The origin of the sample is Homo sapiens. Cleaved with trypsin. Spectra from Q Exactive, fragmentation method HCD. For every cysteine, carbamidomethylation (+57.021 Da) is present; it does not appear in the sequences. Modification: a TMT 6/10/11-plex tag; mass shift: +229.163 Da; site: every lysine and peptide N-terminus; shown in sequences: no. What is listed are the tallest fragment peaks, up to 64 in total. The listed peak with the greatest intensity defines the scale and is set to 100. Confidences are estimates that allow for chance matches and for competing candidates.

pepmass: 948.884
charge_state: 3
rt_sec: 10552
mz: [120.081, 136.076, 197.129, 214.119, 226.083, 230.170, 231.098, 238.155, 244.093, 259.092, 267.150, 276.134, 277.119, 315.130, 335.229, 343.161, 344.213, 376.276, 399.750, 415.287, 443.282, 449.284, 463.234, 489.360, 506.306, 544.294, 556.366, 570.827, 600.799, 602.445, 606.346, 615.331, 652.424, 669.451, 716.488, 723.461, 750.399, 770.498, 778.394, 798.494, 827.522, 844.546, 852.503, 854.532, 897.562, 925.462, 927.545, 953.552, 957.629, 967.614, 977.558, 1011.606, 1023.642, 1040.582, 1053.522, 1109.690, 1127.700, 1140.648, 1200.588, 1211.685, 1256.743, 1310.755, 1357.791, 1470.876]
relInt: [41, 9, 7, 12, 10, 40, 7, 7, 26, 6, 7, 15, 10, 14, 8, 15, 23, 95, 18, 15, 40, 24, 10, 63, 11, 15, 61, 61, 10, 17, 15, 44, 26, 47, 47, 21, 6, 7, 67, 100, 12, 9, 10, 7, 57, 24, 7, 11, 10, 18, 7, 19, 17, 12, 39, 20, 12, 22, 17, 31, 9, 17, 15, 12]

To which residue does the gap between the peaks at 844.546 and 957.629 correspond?
It works out to 113.083, which fits leucine or isoleucine (L/I) (residue mass 113.084).

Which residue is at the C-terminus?
K (lysine).

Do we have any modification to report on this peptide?
Yes. Modification entry: oxidation on M15.

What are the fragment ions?
- y1 +K, 376.276
- y2 +I, 489.360
- y3 +L, 602.445
- y4 +N, 716.488
- y5 +Q, 844.546
- y6 +I, 957.629
- b1 +N, 344.213
- b2 +V, 443.282
- b3 +I, 556.366
- b4 +L, 669.451
- b5 +E, 798.494
- b6 +V, 897.562
- b7 +N, 1011.606
- b8 +E, 1140.648
- b9 +A, 1211.685
- b10 +V, 1310.755
- y5-NH3, 827.522
- y8-CH4SO, 1127.700
- y9-CH4SO, 1256.743
- y10-CH4SO, 1357.791
- y11-CH4SO, 1470.876
- b4-NH3, 652.424
- a2, 415.287
- a5, 770.498
- precursor-CH4SO^3, 927.545
- internal VN, 214.119
- internal NE-H2O, 226.083
- internal TE, 231.098
- internal NE, 244.093
- internal NEA, 315.130
- internal EVN, 343.161
- cleaved tag, 230.170

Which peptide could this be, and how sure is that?
NVILEVNEAVLTESM[+15.9949]IQNLIK
Confidence in the match: highly likely
Likely also present: ENAAYFQFFEEAQSTEAYLK (3+), giving b3 544.294, b4 615.331, y4 723.461, b5 778.394, y5 852.503, b6 925.462, y6 953.552, y7 1040.582, b7 1053.522, b8 1200.588